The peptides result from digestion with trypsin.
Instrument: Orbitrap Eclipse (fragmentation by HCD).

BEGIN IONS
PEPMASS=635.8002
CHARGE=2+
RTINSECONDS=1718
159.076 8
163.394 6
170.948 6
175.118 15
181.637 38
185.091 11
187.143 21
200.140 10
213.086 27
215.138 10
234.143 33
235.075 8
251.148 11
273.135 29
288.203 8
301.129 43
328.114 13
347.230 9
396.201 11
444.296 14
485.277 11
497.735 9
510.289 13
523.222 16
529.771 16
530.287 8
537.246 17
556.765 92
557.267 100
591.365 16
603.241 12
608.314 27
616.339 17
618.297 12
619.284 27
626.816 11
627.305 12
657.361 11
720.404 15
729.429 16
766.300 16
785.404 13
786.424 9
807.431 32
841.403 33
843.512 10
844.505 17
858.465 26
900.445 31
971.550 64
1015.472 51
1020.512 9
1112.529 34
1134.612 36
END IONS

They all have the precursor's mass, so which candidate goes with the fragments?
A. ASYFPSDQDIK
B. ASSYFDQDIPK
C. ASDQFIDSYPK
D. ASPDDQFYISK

Candidate D: ASPDDQFYISK.

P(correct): 0.99
Fragment annotation:
| m/z | ion |
|---|---|
| 159.076 | b2+ |
| 234.143 | y2+ |
| 328.114 | int. PDD |
| 347.230 | y3+ |
| 510.289 | y4+ |
| 556.765 | y9++ |
| 557.267 | y9++ isotope |
| 603.241 | int. PDDQF |
| 657.361 | y5+ |
| 766.300 | int. PDDQFY |
| 900.445 | y7+ |
| 1015.472 | y8+ |
| 1112.529 | y9+ |